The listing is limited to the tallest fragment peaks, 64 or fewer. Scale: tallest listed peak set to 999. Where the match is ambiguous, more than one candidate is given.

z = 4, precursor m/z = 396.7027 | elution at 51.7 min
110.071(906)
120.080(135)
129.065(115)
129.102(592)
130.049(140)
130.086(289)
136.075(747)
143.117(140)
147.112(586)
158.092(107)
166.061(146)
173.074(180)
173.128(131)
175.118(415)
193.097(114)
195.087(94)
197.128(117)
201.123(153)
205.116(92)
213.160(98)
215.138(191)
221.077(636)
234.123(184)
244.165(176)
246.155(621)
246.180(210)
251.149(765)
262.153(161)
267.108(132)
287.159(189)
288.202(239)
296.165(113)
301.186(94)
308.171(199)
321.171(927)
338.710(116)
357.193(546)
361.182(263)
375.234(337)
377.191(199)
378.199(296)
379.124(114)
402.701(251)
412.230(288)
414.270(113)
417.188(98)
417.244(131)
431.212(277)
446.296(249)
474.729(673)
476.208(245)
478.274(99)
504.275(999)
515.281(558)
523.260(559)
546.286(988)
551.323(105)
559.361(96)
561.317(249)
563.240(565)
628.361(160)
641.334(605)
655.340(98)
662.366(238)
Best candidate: LHGSQLSGYHEISR
Estimated probability: 99%
Alternatives: none close
Mods: none
Calculated monoisotopic mass: 1582.7852 Da
Precursor error: -2.2 ppm
Cleavages seen: 11 of 13
From protein: Bud site selection protein 4 (BUD4, P47136)
Peak assignments:
110.071	imm. H
136.075	imm. Y
158.092	y1-NH3+
173.128	internal LS-CO
175.118	y1+
195.087	internal HG
201.123	internal LS
251.149	b2+
262.153	y2+
267.108	internal HE
308.171	b3+
321.171	y5++
375.234	y3+
377.191	b4-H2O+
402.701	y6++
431.212	y7++
474.729	y8++
504.275	y4+
523.260	b5+
641.334	y5+

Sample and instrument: Taxon: Saccharomyces cerevisiae. Conditions of this sample: material: whole cell lysate, affinity pulldown eluate; medium: YPD; time: mid-exponential phase. For digestion, trypsin was used. Note that the instrument was Q Exactive.